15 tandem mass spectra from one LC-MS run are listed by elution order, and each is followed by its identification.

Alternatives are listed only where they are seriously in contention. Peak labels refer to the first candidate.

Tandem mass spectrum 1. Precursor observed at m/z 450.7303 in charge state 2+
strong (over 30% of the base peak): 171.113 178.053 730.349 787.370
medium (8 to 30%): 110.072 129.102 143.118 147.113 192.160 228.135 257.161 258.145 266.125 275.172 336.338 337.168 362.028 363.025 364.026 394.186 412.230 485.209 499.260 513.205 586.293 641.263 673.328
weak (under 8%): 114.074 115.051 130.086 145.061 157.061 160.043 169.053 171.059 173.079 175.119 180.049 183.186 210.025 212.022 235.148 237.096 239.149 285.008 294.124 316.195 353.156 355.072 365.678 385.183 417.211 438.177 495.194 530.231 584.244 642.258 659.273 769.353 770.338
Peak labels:
147.113  y1
275.172  y2
412.230  y3
499.260  y4
586.293  y5
673.328  y6
337.168  y6^2
730.349  y7
365.678  y7^2
787.370  y8
394.186  y8^2
171.113  b2
228.135  b3
129.102  y1-H2O
130.086  y1-NH3
257.161  y2-H2O
258.145  y2-NH3
769.353  y8-H2O
770.338  y8-NH3
385.183  y8-H2O^2
143.118  a2
115.051  internal-GG
145.061  internal-GS
266.125  internal-HQ
353.156  internal-SHQ
110.072  immonium H
Match: LGGSSSHQK (99%)
Chemical formula: C36H61N13O14 | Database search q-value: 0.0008 | Residues whose order the peaks leave open: none

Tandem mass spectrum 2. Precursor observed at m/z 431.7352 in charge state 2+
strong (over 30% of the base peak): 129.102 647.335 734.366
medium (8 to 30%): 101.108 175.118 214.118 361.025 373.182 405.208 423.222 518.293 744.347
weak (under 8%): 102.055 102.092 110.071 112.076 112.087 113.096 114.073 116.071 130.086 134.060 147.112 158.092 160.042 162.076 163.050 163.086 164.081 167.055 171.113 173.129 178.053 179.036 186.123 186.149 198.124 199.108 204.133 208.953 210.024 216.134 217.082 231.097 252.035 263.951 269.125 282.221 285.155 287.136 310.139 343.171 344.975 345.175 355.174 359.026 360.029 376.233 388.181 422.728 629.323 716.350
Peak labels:
175.118  y1
405.208  y3
518.293  y4
647.335  y5
734.366  y6
216.134  b2
345.175  b3
158.092  y1-NH3
287.136  y2-NH3
388.181  y3-NH3
629.323  y5-H2O
716.350  y6-H2O
198.124  b2-H2O
199.108  b2-NH3
101.108  a1
422.728  p-H2O^2
423.222  p-NH3^2
217.082  internal-SE
231.097  internal-TE
102.055  immonium E
112.087  immonium R-NH3
Match: KSEITER (99%)
Chemical formula: C35H63N11O14 | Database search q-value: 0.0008 | Residues whose order the peaks leave open: T5-E6

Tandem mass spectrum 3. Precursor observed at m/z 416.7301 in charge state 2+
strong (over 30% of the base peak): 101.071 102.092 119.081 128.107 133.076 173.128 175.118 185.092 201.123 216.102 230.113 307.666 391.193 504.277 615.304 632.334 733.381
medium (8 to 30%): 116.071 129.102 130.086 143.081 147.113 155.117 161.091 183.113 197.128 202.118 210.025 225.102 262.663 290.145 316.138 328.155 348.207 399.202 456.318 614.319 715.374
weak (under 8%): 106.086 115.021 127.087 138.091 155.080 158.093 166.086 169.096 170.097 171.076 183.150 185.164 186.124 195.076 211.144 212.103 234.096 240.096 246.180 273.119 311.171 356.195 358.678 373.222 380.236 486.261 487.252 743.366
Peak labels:
175.118  y1
290.145  y2
391.193  y3
504.277  y4
632.334  y5
733.381  y6
201.123  b2
158.093  y1-NH3
273.119  y2-NH3
486.261  y4-H2O
487.252  y4-NH3
614.319  y5-H2O
615.304  y5-NH3
307.666  y5-H2O^2
715.374  y6-H2O
358.678  y6-NH3^2
183.113  b2-H2O
311.171  b3-H2O
173.128  a2
202.118  internal-TQ-CO
212.103  internal-TQ-H2O
230.113  internal-TQ
101.071  immonium Q
Match: VTQLTDR (95%)
Chemical formula: C34H61N11O13 | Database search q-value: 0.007 | Residues whose order the peaks leave open: none

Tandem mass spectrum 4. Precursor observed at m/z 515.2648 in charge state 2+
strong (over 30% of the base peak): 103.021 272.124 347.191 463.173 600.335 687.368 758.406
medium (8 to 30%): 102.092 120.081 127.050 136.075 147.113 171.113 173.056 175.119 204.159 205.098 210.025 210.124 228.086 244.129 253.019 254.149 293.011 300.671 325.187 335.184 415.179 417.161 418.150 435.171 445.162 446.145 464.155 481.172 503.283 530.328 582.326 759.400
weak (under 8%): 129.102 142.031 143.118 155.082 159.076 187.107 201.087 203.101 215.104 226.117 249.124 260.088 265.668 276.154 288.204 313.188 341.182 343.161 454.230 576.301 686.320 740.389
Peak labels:
147.113  y1
276.154  y2
347.191  y3
503.283  y5
600.335  y6
300.671  y6^2
687.368  y7
758.406  y8
173.056  b2
272.124  b3
343.161  b4
129.102  y1-H2O
582.326  y6-H2O
335.184  y7-H2O^2
740.389  y8-H2O
244.129  a3
143.118  internal-VA-CO
155.082  internal-PG
159.076  internal-AS
171.113  internal-VA
187.107  internal-DV-CO
201.087  internal-AE
215.104  internal-DV
254.149  internal-PGV
325.187  internal-PGVA
341.182  internal-SPGV
454.230  internal-PGVAE
Match: GDVASPGVAEK (99%)
Chemical formula: C43H72N12O17 | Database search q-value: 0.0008 | Residues whose order the peaks leave open: G1-D2, G7-V8

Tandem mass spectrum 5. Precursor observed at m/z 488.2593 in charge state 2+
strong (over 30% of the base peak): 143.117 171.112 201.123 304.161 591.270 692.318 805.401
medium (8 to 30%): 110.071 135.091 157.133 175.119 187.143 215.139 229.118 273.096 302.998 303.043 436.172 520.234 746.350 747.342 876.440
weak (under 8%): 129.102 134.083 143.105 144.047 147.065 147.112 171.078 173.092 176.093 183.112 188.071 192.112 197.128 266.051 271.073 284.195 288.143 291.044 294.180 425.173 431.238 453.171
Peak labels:
175.119  y1
304.161  y2
520.234  y4
591.270  y5
692.318  y6
805.401  y7
876.440  y8
171.112  b2
284.195  b3
143.117  a2
173.092  internal-TA
187.143  internal-LT-CO
197.128  internal-LT-H2O
215.139  internal-LT
Match: VALTATDER (99%)
Chemical formula: C40H70N12O16 | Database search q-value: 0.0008 | Residues whose order the peaks leave open: T6-D7

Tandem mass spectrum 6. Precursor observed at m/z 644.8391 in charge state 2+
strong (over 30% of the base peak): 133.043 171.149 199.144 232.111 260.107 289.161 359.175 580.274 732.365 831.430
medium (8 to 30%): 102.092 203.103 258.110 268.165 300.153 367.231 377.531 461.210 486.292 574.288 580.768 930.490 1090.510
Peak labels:
289.161  y3
461.210  y5
574.288  y6
732.365  y8
831.430  y9
930.490  y10
199.144  b2
359.175  b3
171.149  a2
232.111  internal-VC[Carbamidomethyl]-CO
260.107  internal-VC[Carbamidomethyl]
133.043  immonium C(cam)
Match: VVC[Carbamidomethyl]VVGTIGDGGR (99%)
Chemical formula: C53H93N17O18S | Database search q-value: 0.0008 | Residues whose order the peaks leave open: G6-T7, G9-D10, G11-R13

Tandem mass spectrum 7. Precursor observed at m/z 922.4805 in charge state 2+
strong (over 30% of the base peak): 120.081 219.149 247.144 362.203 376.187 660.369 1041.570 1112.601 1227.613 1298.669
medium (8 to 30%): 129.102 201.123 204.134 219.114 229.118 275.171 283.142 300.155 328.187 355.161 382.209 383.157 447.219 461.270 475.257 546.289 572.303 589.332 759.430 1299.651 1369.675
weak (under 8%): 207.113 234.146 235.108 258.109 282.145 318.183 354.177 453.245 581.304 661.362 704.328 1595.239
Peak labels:
204.134  y2
275.171  y3
362.203  y4
461.270  y5
589.332  y6
660.369  y7
759.430  y8
1041.570  y11
1112.601  y12
1227.613  y13
1298.669  y14
247.144  b2
376.187  b3
475.257  b4
546.289  b5
129.102  y1-H2O
572.303  y6-NH3
219.149  a2
201.123  internal-VE-CO
229.118  internal-VE
258.109  internal-AAD
282.145  internal-EVA-H2O
283.142  internal-APN
300.155  internal-EVA
328.187  internal-VEV
354.177  internal-APNA
355.161  internal-ADAP
382.209  internal-PNAV
453.245  internal-PNAVA
581.304  internal-PNAVAQ
120.081  immonium F
Match: FVEVAADAPNAVAQVSAGK (99%)
Chemical formula: C81H130N22O27 | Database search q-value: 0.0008 | Residues whose order the peaks leave open: F1-V2, P9-A11, G18-K19

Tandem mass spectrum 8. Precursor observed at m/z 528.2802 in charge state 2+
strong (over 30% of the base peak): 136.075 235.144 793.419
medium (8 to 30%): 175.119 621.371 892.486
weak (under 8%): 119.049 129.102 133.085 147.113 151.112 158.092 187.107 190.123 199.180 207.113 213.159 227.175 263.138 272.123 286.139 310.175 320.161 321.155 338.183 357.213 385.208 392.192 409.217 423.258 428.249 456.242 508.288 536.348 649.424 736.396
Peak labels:
175.119  y1
338.183  y2
409.217  y3
508.288  y4
621.371  y5
736.396  y6
793.419  y7
892.486  y8
263.138  b2
320.161  b3
158.092  y1-NH3
321.155  y2-NH3
392.192  y3-NH3
235.144  a2
213.159  internal-LV
272.123  internal-VGD
286.139  internal-GDL
385.208  internal-VGDL
136.075  immonium Y
Match: YVGDLVAYR (99%)
Chemical formula: C49H74N12O14 | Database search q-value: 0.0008 | Residues whose order the peaks leave open: none

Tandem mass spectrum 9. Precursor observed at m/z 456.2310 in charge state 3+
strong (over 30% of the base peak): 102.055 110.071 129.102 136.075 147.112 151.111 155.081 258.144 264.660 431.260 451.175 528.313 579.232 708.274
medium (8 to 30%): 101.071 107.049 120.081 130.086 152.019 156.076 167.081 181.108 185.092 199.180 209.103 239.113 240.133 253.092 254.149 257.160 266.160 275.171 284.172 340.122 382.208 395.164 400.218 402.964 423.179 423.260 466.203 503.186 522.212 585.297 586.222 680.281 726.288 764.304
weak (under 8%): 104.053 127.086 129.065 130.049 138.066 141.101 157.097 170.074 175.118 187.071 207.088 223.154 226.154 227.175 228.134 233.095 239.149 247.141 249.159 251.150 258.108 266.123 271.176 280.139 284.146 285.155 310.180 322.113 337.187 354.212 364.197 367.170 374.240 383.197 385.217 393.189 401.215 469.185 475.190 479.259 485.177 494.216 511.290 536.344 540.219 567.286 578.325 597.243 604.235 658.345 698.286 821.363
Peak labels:
147.112  y1
275.171  y2
374.240  y3
431.260  y4
528.313  y5
264.660  y5^2
469.185  b4
540.219  b5
597.243  b6
726.288  b7
129.102  y1-H2O
130.086  y1-NH3
257.160  y2-H2O
258.144  y2-NH3
511.290  y5-NH3
451.175  b4-H2O
522.212  b5-H2O
579.232  b6-H2O
708.274  b7-H2O
821.363  b8-H2O
102.055  a1
233.095  a2
698.286  a7
127.086  internal-PG-CO
129.065  internal-AG
155.081  internal-PG
157.097  internal-GV
181.108  internal-AH-CO
187.071  internal-GE
209.103  internal-AH
228.134  internal-VQ
254.149  internal-PGV
258.108  internal-AGE
266.123  internal-HAG
280.139  internal-AHA
285.155  internal-GVQ
382.208  internal-PGVQ
395.164  internal-HAGE
101.071  immonium Q
104.053  immonium M
110.071  immonium H
Match: EMAHAGELPGVQK (99%)
Chemical formula: C58H95N17O19S | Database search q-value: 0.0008 | Residues whose order the peaks leave open: E1-H4

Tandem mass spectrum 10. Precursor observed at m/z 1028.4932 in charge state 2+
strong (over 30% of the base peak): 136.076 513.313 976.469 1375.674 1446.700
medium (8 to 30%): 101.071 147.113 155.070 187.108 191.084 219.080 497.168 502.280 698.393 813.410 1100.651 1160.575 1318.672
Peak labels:
513.313  y4
698.393  y6
813.410  y7
1318.672  y12
219.080  b2
497.168  b4
191.084  a2
101.071  immonium Q
136.076  immonium Y
Match: SMYDLAGGTAIYDNAPLQR (90%)
Chemical formula: C89H138N24O30S | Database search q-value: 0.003 | Residues whose order the peaks leave open: S1-M2, Y3-D4, L5-G7, G8-Y12, N14-A15, P16-R19

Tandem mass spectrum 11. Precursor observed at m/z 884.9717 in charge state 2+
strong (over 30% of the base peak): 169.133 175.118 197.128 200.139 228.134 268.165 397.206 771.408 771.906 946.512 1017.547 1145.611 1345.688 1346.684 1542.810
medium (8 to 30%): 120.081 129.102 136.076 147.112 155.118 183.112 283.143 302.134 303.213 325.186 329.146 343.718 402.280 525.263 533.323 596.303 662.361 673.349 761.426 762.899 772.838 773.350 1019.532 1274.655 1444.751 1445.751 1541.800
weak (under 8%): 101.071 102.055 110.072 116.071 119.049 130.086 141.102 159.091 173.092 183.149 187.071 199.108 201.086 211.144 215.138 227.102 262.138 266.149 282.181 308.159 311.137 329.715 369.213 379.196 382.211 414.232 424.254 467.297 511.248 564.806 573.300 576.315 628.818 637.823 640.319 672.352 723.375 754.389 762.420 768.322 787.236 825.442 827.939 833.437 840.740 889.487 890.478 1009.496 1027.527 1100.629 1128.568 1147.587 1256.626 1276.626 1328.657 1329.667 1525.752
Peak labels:
175.118  y1
303.213  y2
402.280  y3
533.323  y4
662.361  y5
761.426  y6
889.487  y7
946.512  y8
1017.547  y9
1145.611  y10
573.300  y10^2
1274.655  y11
637.823  y11^2
1345.688  y12
673.349  y12^2
1444.751  y13
1541.800  y14
771.408  y14^2
827.939  y15^2
228.134  b2
325.186  b3
424.254  b4
1128.568  y10-NH3
1256.626  y11-H2O
628.818  y11-H2O^2
1328.657  y12-NH3
762.899  y14-NH3^2
308.159  b3-NH3
200.139  a2
169.133  internal-PV-CO
173.092  internal-AE-CO
183.149  internal-LP-CO
197.128  internal-PV
201.086  internal-AE
211.144  internal-LP
268.165  internal-PVA
329.146  internal-AEQ
397.206  internal-PVAE
525.263  internal-PVAEQ
596.303  internal-PVAEQA
101.071  immonium Q
102.055  immonium E
771.906  y14^2+i
1329.667  y12-NH3+i
1346.684  y12+i
1445.751  y13+i
1542.810  y14+i
Match: NLPVAEQAGQVEMVKR (99%)
Chemical formula: C75H129N23O24S | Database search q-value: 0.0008 | Residues whose order the peaks leave open: none

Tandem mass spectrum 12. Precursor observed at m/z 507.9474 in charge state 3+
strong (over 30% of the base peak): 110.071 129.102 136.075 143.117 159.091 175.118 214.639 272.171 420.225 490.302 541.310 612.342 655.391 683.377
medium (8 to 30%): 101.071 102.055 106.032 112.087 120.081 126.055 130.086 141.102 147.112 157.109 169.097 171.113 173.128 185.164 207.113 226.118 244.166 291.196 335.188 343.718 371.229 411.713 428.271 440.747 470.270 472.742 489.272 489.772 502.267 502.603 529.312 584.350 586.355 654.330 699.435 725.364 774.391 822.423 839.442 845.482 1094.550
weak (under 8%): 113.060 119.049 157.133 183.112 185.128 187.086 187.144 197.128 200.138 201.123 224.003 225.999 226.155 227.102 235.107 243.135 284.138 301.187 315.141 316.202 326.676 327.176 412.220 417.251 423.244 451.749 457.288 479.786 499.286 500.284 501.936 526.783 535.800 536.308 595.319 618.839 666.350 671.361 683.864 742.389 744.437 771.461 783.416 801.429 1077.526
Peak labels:
175.118  y1
272.171  y2
428.271  y3
214.639  y3^2
671.361  y6
742.389  y7
839.442  y8
420.225  y8^2
526.783  y11^2
618.839  y13^2
470.270  b4
541.310  b5
612.342  b6
683.377  b7
1094.550  b12
157.109  y1-H2O
654.330  y6-NH3
327.176  y6-H2O^2
725.364  y7-NH3
822.423  y8-NH3
411.713  y8-NH3^2
595.319  b6-NH3
666.350  b7-NH3
1077.526  b12-NH3
584.350  a6
501.936  p-H2O^3
502.267  p-NH3^3
226.118  internal-PAG
102.055  immonium E
112.087  immonium R-NH3
502.603  p-NH3^3+i
Match: RELAAAAPAGADRPR (99%)
Chemical formula: C63H108N24O20 | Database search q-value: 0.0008 | Residues whose order the peaks leave open: R1-E2, L3-A4, G10-D12

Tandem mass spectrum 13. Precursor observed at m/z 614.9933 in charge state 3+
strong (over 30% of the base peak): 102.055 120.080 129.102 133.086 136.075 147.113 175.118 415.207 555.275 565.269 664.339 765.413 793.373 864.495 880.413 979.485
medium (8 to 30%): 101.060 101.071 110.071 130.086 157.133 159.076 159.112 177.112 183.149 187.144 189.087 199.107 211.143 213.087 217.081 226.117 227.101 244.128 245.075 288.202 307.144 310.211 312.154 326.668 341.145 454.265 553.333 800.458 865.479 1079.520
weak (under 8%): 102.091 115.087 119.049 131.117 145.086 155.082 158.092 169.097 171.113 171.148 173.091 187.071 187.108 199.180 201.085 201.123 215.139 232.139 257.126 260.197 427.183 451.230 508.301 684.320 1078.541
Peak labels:
175.118  y1
451.230  y3
226.117  y3^2
565.269  y4
664.339  y5
793.373  y6
880.413  y7
979.485  y8
1078.541  y9
244.128  b2
555.275  b5
326.668  b6^2
765.413  b7
158.092  y1-NH3
227.101  b2-NH3
159.112  internal-VS-CO
169.097  internal-VS-H2O
183.149  internal-PL-CO
187.108  internal-VS
189.087  internal-SE-CO
211.143  internal-PL
213.087  internal-DP
217.081  internal-SE
310.211  internal-VPL
312.154  internal-PDV
427.183  internal-DPDV
102.055  immonium E
120.080  immonium F
Match: KDPDVPLVVSEVNFER (99%)
Chemical formula: C82H131N21O27 | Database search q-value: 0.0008 | Residues whose order the peaks leave open: K1-D2, P3-V5, F14-E15

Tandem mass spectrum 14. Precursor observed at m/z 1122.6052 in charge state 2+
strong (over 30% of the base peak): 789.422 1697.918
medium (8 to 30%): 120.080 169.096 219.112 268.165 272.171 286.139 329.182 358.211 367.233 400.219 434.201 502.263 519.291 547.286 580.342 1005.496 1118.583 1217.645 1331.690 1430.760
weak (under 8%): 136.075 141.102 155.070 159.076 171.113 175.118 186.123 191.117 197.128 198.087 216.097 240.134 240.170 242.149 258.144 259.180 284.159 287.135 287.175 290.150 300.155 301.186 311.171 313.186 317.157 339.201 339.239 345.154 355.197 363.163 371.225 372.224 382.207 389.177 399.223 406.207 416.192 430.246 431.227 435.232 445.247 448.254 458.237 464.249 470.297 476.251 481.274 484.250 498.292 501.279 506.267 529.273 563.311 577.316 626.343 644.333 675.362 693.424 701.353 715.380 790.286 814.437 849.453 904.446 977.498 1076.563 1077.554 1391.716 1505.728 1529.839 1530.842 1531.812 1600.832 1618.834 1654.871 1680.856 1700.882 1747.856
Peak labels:
175.118  y1
272.171  y2
435.232  y3
506.267  y4
789.422  y7
904.446  y8
1005.496  y9
1118.583  y10
1217.645  y11
1331.690  y12
1430.760  y13
1529.839  y14
1697.918  y16
849.453  y16^2
219.112  b2
290.150  b3
434.201  b5
547.286  b6
644.333  b7
715.380  b8
814.437  b9
416.192  b5-H2O
529.273  b6-H2O
191.117  a2
406.207  a5
519.291  a6
141.102  internal-PA-CO
159.076  internal-AS
169.096  internal-PA
171.113  internal-GL
198.087  internal-ASG-H2O
216.097  internal-ASG
240.134  internal-SGL-H2O
258.144  internal-SGL
268.165  internal-GLP
284.159  internal-PSV
313.186  internal-VVN
329.182  internal-ASGL
339.201  internal-GLPA
355.197  internal-SGLP
363.163  internal-FASG
367.233  internal-PAVV
431.227  internal-VAYP
481.274  internal-PAVVN
580.342  internal-PAVVNV
120.080  immonium F
136.075  immonium Y
1530.842  y14+i
Match: AFASGLPAVVNVLTDPSVAYPR (99%)
Chemical formula: C103H162N26O30 | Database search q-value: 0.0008 | Residues whose order the peaks leave open: A1-F2, S4-G5, P16-V18

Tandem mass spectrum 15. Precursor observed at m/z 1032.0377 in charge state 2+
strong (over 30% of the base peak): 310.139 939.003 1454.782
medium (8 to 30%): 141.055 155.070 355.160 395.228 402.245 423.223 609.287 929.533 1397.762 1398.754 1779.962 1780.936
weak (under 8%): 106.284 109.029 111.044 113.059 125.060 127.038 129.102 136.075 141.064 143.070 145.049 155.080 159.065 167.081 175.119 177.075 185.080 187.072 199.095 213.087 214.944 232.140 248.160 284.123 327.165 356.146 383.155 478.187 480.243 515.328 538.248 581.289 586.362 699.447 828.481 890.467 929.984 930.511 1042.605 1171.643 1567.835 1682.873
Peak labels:
175.119  y1
232.140  y2
402.245  y4
515.328  y5
586.362  y6
699.447  y7
828.481  y8
929.533  y9
1397.762  y13
1454.782  y14
1682.873  y16
1779.962  y17
890.467  y17^2
939.003  y18^2
187.072  b2
284.123  b3
609.287  b6
929.984  y18-H2O^2
478.187  b5-H2O
581.289  a6
155.080  internal-GP
213.087  internal-PD
310.139  internal-PPD
356.146  internal-PEE
423.223  internal-PPDI
480.243  internal-PPDIG
1398.754  y13+i
Match: DAPPDIGPEELTELALGLGR (99%)
Chemical formula: C90H147N23O32 | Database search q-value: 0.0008 | Residues whose order the peaks leave open: D1-A2, D5-I6, P8-L11, G17-L18

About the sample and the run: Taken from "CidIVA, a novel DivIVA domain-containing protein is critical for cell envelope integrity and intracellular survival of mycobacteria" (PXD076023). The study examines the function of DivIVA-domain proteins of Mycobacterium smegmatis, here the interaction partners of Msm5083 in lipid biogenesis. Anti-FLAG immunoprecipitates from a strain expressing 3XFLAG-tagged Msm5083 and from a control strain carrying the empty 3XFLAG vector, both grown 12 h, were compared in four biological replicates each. Sample conditions: organism: Mycobacterium smegmatis; material: cell lysate immunoprecipitate; treatment: anti-FLAG pull-down; time: 12 h growth. The peptides come from proteins digested with trypsin. Which instrument and fragmentation? orbitrap and HCD.